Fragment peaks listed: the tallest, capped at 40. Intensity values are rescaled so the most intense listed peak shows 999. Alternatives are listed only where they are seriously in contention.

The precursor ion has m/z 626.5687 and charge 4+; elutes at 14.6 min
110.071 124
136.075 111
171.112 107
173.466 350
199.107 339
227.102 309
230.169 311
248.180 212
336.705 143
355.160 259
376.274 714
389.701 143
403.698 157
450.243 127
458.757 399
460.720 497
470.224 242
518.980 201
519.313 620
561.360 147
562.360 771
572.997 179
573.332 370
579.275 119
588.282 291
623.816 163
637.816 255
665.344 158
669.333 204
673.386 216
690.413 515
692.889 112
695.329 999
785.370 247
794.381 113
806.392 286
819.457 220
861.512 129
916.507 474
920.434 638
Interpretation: (tmt)-HAC(cam)AHNPTGVDPTPEQWK(tmt)
How sure: very strong
Mods: a TMT 6/10/11-plex tag on the N-terminus, carbamidomethylation on C3 and a TMT 6/10/11-plex tag on K18
Chemical formula: C104[13C]8H169N29[15N]2O32S
Matched intensity: 75%
Bonds covered: 11 of 17
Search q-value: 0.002
Source protein: Aspartate aminotransferase (CTHT_0000600, G0RYU4)
Taxon: Chaetomium thermophilum
Neutral mass: 2502.246 Da
Peptide ends: one end was not made by the enzyme
Order taken from the database: H1-A4, P7-G9, P12-T13
Assigned peaks: H immonium = 110.071 | internal PT-28 = 171.112 | internal PT = 199.107 | internal PE = 227.102 | whole tag = 230.169 | internal PEQ = 355.160 | y1 = 376.274 | b5^2 = 403.698 | y5-17^2 = 450.243 | y5^2 = 458.757 | b6^2 = 460.720 | internal PTGVD = 470.224 | y2 = 562.360 | b9-18^2 = 579.275 | b9^2 = 588.282 | b10^2 = 637.816 | b4 = 669.333 | y3-17 = 673.386 | y3 = 690.413 | b11^2 = 695.329 | b13-18^2 = 785.370 | b13^2 = 794.381 | b5 = 806.392 | y4 = 819.457 | y5 = 916.507 | b6 = 920.434

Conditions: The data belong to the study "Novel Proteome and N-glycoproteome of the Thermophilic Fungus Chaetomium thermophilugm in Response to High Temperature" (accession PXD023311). Organism: Thermochaetoides thermophila. The sample: strain: CGMCC 3.17990; material: mycelium; medium: CCM medium; time: 3 days growth; temperature: 30, 50 and 55 °C mixed in one TMT set; fraction: 16. Protease for the digest: trypsin. Which instrument and fragmentation? Q Exactive Plus and HCD.